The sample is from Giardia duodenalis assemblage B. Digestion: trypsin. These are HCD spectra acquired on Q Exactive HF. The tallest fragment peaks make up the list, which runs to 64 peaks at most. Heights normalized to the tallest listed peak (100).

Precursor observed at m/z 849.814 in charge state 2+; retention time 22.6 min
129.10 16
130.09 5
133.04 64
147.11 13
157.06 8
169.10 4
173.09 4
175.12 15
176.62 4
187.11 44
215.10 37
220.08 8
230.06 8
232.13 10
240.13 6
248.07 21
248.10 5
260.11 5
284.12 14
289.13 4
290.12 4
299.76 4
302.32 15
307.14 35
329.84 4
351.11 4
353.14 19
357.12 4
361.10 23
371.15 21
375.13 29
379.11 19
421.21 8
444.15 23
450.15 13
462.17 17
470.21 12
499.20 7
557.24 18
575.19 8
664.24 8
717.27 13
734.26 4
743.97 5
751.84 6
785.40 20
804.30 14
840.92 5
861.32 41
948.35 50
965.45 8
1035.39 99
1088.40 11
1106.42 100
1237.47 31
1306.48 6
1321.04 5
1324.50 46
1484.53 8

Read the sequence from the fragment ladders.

Neutral precursor mass: 1697.613 Da, from m/z 849.814 at charge 2+.

y ions, from the C-terminus, starting at water plus a proton (19.018):
y1 147.11: +128.09 = K
y2 307.14: +160.03 = C(+57.02)
y3 470.21: +163.07 = Y
y4 557.24: +87.03 = S
y5 717.27: +160.03 = C(+57.02)
y6 804.30: +87.03 = S
y7 861.32: +57.02 = G
y8 948.35: +87.03 = S
y9 1035.39: +87.04 = S
y10 1106.42: +71.03 = A
y11 1237.47: +131.05 = M
y12 1324.50: +87.03 = S
y13 1484.53: +160.03 = C(+57.02)
What is left from the last y ion to MH+: 214.09 = possibly D + V (order not shown)

b ladder (N-terminus first), start = proton (1.007):
b2 215.10: +214.09 = possibly D + V (order not shown)
b3 375.13: +160.03 = C(+57.02)
b4 462.17: +87.04 = S
b6 664.24: +202.07 = possibly A + M, or D + S (order not shown)

From these steps alone: [214.09 Da]C[+57.0215]SMASSGSC[+57.0215]SYC[+57.0215]K.

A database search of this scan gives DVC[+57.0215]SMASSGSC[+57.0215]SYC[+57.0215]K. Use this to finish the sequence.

214.09: DV, 214.095 by calculation
Total: 1697.615 Da calculated, 1697.613 Da from the precursor.

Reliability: 0.99
Annotated peaks:
| m/z | ion |
|---|---|
| 129.10 | y1-H2O+ |
| 130.09 | y1-NH3+ |
| 133.04 | immonium C(cam) |
| 147.11 | y1+ |
| 187.11 | a2+ |
| 215.10 | b2+ |
| 220.08 | internal-C[+57.0215]S-CO |
| 230.06 | internal-C[+57.0215]S-H2O |
| 248.07 | internal-C[+57.0215]S |
| 260.11 | internal-VC[+57.0215] |
| 289.13 | y2-H2O+ |
| 290.12 | y2-NH3+ |
| 307.14 | y2+ |
| 357.12 | b3-H2O+ |
| 361.10 | internal-C[+57.0215]SM-H2O |
| 375.13 | b3+ |
| 379.11 | internal-C[+57.0215]SM |
| 444.15 | b4-H2O+ |
| 450.15 | internal-C[+57.0215]SMA |
| 462.17 | b4+ |
| 470.21 | y3+ |
| 557.24 | y4+ |
| 575.19 | b5-H2O+ |
| 664.24 | b6+ |
| 717.27 | y5+ |
| 804.30 | y6+ |
| 861.32 | y7+ |
| 948.35 | y8+ |
| 1035.39 | y9+ |
| 1088.40 | y10-H2O+ |
| 1106.42 | y10+ |
| 1237.47 | y11+ |
| 1306.48 | y12-H2O+ |
| 1324.50 | y12+ |
| 1484.53 | y13+ |